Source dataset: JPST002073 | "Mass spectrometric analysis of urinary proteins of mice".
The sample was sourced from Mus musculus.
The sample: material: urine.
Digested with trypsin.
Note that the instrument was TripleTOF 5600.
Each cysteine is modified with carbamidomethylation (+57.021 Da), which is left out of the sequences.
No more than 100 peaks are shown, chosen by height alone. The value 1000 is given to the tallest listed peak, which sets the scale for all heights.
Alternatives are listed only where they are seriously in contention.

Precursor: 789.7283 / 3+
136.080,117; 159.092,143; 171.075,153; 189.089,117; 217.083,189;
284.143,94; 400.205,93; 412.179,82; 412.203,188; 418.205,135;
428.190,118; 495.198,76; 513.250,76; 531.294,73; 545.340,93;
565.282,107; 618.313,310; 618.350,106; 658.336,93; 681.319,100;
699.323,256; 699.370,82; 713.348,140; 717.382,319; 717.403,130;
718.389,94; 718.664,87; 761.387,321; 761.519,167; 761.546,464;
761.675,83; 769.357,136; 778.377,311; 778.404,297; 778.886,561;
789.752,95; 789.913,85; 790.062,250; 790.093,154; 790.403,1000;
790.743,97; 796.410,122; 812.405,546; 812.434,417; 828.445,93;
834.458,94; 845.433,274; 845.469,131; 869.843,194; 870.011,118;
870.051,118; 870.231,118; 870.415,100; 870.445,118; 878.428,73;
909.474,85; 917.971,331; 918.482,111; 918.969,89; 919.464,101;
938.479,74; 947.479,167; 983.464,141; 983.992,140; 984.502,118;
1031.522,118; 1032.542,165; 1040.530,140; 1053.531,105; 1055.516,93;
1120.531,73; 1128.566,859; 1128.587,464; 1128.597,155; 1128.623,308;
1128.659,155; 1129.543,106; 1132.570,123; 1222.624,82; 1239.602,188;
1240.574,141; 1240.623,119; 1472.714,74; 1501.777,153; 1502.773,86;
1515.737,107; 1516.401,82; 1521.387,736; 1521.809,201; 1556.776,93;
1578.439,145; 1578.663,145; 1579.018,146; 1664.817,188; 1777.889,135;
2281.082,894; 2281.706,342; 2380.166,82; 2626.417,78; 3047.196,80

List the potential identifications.
IVNGEDAIPGSWPWQVSLQDR
Match confidence: confident, 99%
Other candidates: none in contention

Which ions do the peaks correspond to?
159.092 imm(W); 418.205 y_3; 428.190 internal PGSW; 531.294 y_4; 618.313 y_5; 681.319 b_7-H2O; 699.323 b_7; 699.370 y_6-H2O; 717.382 y_6; 718.389 y_6 M+1; 778.377 y_13²⁺; 778.886 y_13²⁺ M+1; 812.405 b_8; 845.433 y_7; 870.445 y_15²⁺; 909.474 b_9; 983.464 y_17-H2O²⁺; 1031.522 y_8; 1053.531 b_11; 1128.587 y_9; 1239.602 b_12